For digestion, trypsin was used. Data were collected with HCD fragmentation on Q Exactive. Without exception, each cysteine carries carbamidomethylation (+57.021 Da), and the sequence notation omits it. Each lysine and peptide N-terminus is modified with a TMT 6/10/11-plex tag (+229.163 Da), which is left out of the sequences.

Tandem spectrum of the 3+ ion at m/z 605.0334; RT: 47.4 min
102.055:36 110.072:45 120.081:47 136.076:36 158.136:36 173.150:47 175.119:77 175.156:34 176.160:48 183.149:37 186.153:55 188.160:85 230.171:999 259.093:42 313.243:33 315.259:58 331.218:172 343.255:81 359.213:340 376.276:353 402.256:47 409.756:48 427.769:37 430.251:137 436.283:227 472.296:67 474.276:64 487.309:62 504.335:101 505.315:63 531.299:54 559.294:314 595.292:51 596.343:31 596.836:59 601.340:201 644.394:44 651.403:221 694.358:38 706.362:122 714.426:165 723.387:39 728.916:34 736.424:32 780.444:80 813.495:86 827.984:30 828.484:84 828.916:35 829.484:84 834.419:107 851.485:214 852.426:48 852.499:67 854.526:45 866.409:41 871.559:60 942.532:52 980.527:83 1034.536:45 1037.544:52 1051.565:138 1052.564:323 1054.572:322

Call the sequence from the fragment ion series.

Precursor neutral mass is 1812.078 Da (m/z 605.0334, charge state 3+).

y series (read from the C-terminus; start 19.018, water plus a proton):
y1 376.276: +357.258 = K(+229.16)
y2 505.315: +129.039 = E
y 871.559: +366.244 = an unassigned stretch
Going from the last y ion to the whole peptide (MH+): 941.53 = an unassigned stretch

b series, read from the N-terminus, starting from a proton (1.007):
b1 343.255: +342.248 = L/I with the terminal +229.16
b2 472.296: +129.041 = E
b3 601.340: +129.044 = E
b4 714.426: +113.086 = L/I
b5 813.495: +99.069 = V
b6 942.532: +129.037 = E

Partial sequence: LEELVE{366.244}EK. Leu and Ile weigh the same, so both are written L.

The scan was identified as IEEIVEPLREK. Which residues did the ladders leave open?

- PLR: calculated 366.238, observed 366.244
Its calculated mass is 1812.076 Da, and the precursor gives 1812.078.

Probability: 99%
Assignments: 230.171 intact tag, 376.276 y1, 436.283 y5(2+), 601.340 b3, 331.218 y3(2+), 714.426 b4, 813.495 b5, 343.255 b1, 472.296 b2, 505.315 y2, 487.309 y2-H2O, 871.559 y5, 315.259 a1, 942.532 b6, 854.526 y5-NH3, 644.394 y3-NH3, 427.769 y5-NH3(2+), 102.055 imm(E)